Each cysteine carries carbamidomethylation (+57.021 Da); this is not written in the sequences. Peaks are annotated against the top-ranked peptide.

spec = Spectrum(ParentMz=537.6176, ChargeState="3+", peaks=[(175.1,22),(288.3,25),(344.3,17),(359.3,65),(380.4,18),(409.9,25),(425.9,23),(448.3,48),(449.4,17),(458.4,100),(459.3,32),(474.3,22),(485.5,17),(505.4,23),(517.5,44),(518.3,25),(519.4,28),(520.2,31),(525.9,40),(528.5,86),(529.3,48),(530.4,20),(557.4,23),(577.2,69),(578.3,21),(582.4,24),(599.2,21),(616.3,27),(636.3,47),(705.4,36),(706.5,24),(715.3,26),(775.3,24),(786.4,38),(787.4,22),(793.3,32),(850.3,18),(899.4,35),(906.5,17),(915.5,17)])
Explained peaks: 175.1 = y1, 409.9 = y7++, 448.3 = y4, 449.4 = y4 13C, 474.3 = y8++, 517.5 = b9++, 577.2 = y5, 578.3 = y5 13C, 582.4 = b10++, 705.4 = y6, 775.3 = b7-H2O, 793.3 = b7, 906.5 = b8
Shortlist:
#1 LKASTYELQESSVR 90%
Molecular formula: C69H115N19O25 | Monoisotopic mass: 1609.8312 Da | Share of listed intensity explained: 31% | Backbone bonds with an ion: 6 of 13 | Measured neutral mass: 1609.831 Da | Residues the ladder does not order: L1-Y6, S11-V13

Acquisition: The sample under study is from Magallana gigas. The sample: material: gill mitochondria; extract: phosphoprotein-enriched mitochondrial proteins. Digestion of the proteins employed trypsin. MS2 resolution: low (0.5 m/z tolerance).